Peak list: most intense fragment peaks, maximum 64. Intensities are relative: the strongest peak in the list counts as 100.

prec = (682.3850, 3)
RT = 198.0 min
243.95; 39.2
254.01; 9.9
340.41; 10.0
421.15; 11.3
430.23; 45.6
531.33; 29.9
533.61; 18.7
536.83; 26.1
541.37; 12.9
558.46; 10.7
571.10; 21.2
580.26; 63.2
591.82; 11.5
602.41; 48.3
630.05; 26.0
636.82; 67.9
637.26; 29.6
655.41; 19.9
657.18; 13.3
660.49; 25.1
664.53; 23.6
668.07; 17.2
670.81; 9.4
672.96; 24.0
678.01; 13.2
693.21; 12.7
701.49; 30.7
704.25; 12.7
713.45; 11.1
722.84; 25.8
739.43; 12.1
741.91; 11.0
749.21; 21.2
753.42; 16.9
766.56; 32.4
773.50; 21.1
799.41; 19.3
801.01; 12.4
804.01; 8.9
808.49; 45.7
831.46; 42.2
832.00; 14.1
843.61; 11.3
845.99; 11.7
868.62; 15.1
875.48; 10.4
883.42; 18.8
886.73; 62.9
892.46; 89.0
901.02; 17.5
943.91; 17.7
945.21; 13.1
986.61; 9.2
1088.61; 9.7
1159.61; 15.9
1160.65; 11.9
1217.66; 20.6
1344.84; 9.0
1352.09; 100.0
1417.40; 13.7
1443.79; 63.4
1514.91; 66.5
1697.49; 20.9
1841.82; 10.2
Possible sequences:
#1 GTLIQFLLSDAGQVATWPK (prob. 99%)
Error: +16.5 ppm | Bond coverage: 9 of 18 | From protein: Ketol-acid reductoisomerase (ilvC, A0A975GLE7) | Location: 91-109 | Stretches of unproven order: G1-T2, L3-F6, L8-S9, A11-Q13, W17-K19
Fragment ions: 430.23 (y3), 531.33 (y4), 536.83 (y10++), 580.26 (y11++ or b11++), 602.41 (y5), 636.82 (y12++), 660.49 (b6), 672.96 (b13++), 701.49 (y6), 713.45 (b14-H2O++), 722.84 (b14++), 749.21 (b15-H2O++), 773.50 (b7), 799.41 (b16-H2O++), 808.49 (b16++), 868.62 (b8-H2O or y8-H2O), 886.73 (b8 or y8), 892.46 (b17-H2O++), 943.91 (y17++), 1088.61 (b10), 1159.61 (y11 or b11), 1344.84 (b13), 1443.79 (b14), 1514.91 (b15)

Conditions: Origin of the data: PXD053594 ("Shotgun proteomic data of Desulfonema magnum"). The sample was prepared from Desulfonema magnum str. Montpellier. Experimental condition: material: cells; medium: benzoate; extract: whole-cell lysate, in-solution tryptic digest (shotgun). Digest: trypsin. Note that the instrument was Bruker Daltonics amaZon series. Fragments were measured at unit resolution, so match them within 0.5 m/z.